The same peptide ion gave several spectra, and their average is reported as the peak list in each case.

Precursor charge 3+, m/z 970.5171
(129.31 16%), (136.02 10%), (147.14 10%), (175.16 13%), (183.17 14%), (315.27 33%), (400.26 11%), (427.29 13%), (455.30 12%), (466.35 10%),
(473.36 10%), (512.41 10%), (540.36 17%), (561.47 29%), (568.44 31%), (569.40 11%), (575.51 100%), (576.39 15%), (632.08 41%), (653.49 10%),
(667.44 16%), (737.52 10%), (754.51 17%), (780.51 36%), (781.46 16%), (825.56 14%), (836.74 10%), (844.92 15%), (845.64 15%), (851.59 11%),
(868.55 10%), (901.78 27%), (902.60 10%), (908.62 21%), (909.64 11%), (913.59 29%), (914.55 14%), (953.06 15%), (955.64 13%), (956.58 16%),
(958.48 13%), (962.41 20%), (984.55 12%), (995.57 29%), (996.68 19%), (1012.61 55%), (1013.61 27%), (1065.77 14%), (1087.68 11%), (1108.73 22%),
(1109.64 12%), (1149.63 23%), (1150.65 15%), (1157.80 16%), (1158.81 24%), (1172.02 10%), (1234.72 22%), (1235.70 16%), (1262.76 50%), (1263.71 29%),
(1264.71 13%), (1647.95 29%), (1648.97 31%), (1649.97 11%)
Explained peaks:
y1+ +K	147.14
y3+ +PA	315.27
y6+ +GPV	568.44
y8+ +PD	780.51
y9+ +A	851.59
y10+ +G	908.62
y11+ +S	995.57
y12+ +L	1108.73
y17+	1647.95
b9+	913.59
b10+ +V	1012.61
b11+ +H	1149.63
b11++	575.51
b12+ +I	1262.76
b12++	632.08
b16++	844.92
b17++ +L	901.78
b18++ +L	958.48
b21++ +SGA	1065.77
b23++ +PD	1172.02
a10+	984.55
a12+	1234.72
y6+ isotope	569.40
y8+ isotope	781.46
y10+ isotope	909.64
b9+ isotope	914.55
y11+ isotope	996.68
b10+ isotope	1013.61
y12+ isotope	1109.64
b11+ isotope	1150.65
b12+ isotope	1263.71
y17+ isotope	1648.97
Peptide: ALGDRDVGEVHIPLSELLSGAPDGPVPAK
Assignment confidence: 0.90
Could also be: n/a
Molecular formula: C128H209N35O42
Calculated mass: 2908.5294 Da
Intensity explained: 65%
Order not fixed by the main ion series: A1-E9, P13-E16, P22-D23, G24-V26, P27-A28

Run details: Source organism: Zea mays. Fragmentation type: HCD. MS2 resolution: low (0.5 m/z tolerance).